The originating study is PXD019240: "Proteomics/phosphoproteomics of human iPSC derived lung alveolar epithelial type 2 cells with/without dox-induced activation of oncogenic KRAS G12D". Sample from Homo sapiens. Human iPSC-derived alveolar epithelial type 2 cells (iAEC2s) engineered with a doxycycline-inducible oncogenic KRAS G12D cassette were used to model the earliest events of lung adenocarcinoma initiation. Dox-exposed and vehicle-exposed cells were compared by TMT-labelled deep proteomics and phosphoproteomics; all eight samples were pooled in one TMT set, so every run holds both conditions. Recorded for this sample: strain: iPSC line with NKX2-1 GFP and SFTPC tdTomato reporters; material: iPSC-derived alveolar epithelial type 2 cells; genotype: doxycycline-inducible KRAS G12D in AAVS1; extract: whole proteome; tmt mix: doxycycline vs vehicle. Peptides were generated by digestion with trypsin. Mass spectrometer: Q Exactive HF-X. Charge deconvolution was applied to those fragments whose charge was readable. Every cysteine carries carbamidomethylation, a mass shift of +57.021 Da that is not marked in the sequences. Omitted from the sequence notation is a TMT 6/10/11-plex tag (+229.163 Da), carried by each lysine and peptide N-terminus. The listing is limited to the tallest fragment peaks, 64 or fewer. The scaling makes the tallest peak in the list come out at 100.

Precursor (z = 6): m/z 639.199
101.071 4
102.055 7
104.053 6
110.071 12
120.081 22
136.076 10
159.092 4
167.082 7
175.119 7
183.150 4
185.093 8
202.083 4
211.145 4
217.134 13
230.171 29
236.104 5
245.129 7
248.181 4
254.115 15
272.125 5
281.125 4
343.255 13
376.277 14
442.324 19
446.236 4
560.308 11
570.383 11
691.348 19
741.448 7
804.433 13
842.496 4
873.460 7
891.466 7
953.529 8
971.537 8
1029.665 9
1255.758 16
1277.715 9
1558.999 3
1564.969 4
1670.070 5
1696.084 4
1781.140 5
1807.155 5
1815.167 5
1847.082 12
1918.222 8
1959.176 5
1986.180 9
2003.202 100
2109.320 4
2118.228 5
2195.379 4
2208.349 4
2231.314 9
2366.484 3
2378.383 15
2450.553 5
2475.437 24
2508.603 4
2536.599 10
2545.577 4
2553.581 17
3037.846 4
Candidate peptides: {"LVQNGTEPSSLPFLDPNARPLVPEVSIKTPR": "99%"}
Modifications: only the fixed ones
Molecular formula: C167[13C]8H287N43[15N]2O50
Intensity explained: 62%
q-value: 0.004
Order not fixed by the main ion series: N4-G5, P8-L11, P16-R19, P20-V22, P23-E24, V25-P30
Interpreted peaks: 101.071 immonium Q | 102.055 immonium E | 120.081 immonium F | 167.082 internal-PS-H2O | 175.119 y1 | 183.150 internal-LP-CO | 185.093 internal-PS | 211.145 internal-LP | 217.134 internal-PF-CO | 230.171 intact tag | 245.129 internal-PF | 254.115 internal-PSS-H2O | 272.125 internal-PSS | 343.255 b1 | 442.324 b2 | 570.383 b3 | 741.448 b5 | 842.496 b6 | 953.529 b7-H2O | 971.537 b7 | 1029.665 y7 | 1255.758 y9 | 1564.969 y12 | 1986.180 y16-NH3 | 2003.202 y16 | 2118.228 y17 | 2231.314 y18 | 2378.383 y19 | 2475.437 y20